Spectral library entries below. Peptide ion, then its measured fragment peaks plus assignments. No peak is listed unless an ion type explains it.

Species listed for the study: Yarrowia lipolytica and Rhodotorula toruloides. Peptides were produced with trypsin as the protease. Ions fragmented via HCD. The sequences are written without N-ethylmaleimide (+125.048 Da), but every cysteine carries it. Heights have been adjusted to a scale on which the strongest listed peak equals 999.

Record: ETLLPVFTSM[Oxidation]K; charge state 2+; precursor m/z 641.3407
169.1328 / 23 (int(PV-CO)); 197.1274 / 16 (int(PV)); 203.1018 / 22 (a2); 213.0863 / 113 (b2-H2O); 215.1384 / 16 (int(TL)); 231.0968 / 61 (b2)
326.1705 / 296 (b3-H2O); 344.1812 / 210 (b3); 381.1800 / 26 (y3); 413.2119 / 157 (y7 2+); 429.2703 / 36 (a4); 439.2543 / 29 (b4-H2O)
457.2651 / 41 (b4); 469.7531 / 28 (y8 2+); 482.2263 / 36 (y4); 565.2980 / 32 (y5-CH4SO); 629.2956 / 79 (y5); 679.3104 / 12 (int(PVFTSM[Oxidation]))
728.3635 / 28 (y6); 761.4180 / 321 (y7-CH4SO); 807.4063 / 29 (y7-H2O); 825.4152 / 999 (y7); 874.5042 / 38 (y8-CH4SO); 938.4988 / 107 (y8)
987.5840 / 19 (y9-CH4SO); 1051.5822 / 69 (y9)
How sure: confident, 99%

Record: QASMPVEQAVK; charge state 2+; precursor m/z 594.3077
129.1019 / 35 (y1-H2O); 130.0858 / 35 (y1-NH3); 147.1123 / 75 (y1); 169.1329 / 30 (int(PV-CO)); 172.1075 / 132 (a2); 182.0918 / 105 (b2-H2O)
183.0752 / 42 (b2-NH3); 197.1292 / 38 (int(PV)); 200.1026 / 171 (b2); 246.1803 / 25 (y2); 269.1240 / 94 (b3-H2O); 270.1084 / 89 (b3-NH3)
287.1343 / 64 (b3); 317.2196 / 35 (y3); 326.1705 / 40 (int(PVE)); 385.7238 / 278 (y7 2+); 400.1647 / 80 (b4-H2O); 401.1504 / 29 (b4-NH3)
445.2743 / 46 (y4); 454.2278 / 49 (int(PVEQ)); 525.2678 / 72 (int(PVEQA)); 574.3196 / 88 (y5); 585.3020 / 719 (parent-H2O 2+); 624.3315 / 66 (int(PVEQAV))
673.3812 / 53 (y6); 725.3268 / 45 (b7-H2O); 770.4392 / 999 (y7); 853.3871 / 45 (b8-H2O); 901.4769 / 104 (y8); 924.4161 / 58 (b9-H2O)
988.5099 / 382 (y9); 1023.4855 / 51 (b10-H2O); 1059.5510 / 49 (y10)
How sure: confident, 99%

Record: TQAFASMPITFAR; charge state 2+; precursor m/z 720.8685
120.0792 / 155 (imm F); 175.1167 / 72 (y1); 213.0854 / 61 (b2-NH3); 230.1117 / 643 (b2); 283.1381 / 46 (b3-H2O); 301.1487 / 466 (b3)
420.2259 / 61 (a4); 448.2170 / 66 (b4); 494.2707 / 58 (y4); 519.2568 / 63 (b5); 704.4084 / 574 (y6); 835.4487 / 240 (y7)
922.4813 / 702 (y8); 993.5177 / 717 (y9); 1140.5870 / 675 (y10); 1211.6250 / 999 (y11)
How sure: confident, 99%

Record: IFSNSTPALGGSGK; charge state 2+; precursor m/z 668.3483
120.0804 / 220 (imm F); 129.1021 / 20 (y1-H2O); 202.0818 / 55 (int(SN)); 204.1340 / 23 (y2); 207.1125 / 30 (int(FS-CO)); 233.1646 / 658 (a2)
235.1087 / 33 (int(FS)); 261.1598 / 288 (b2); 289.1134 / 31 (int(SNS)); 291.1668 / 33 (y3); 330.1797 / 25 (b3-H2O); 348.1901 / 134 (b3)
349.1505 / 22 (int(FSN)); 405.2093 / 185 (y5); 444.2241 / 41 (b4-H2O); 518.2930 / 104 (y6); 529.2704 / 54 (y12-H2O 2+); 589.3318 / 42 (y7)
602.8049 / 56 (y13-H2O 2+); 603.2944 / 30 (y13-NH3 2+); 611.8061 / 27 (y13 2+); 659.3437 / 112 (parent-H2O 2+); 659.8297 / 30 (parent-NH3 2+); 686.3832 / 894 (y8)
787.4308 / 226 (y9); 856.4451 / 23 (y10-H2O); 874.4613 / 276 (y10); 971.4833 / 25 (b10-NH3); 988.5033 / 199 (b10); 1057.5304 / 64 (y12-H2O)
1058.5110 / 135 (y12-NH3); 1075.5359 / 999 (y12); 1222.6052 / 84 (y13)
How sure: confident, 99%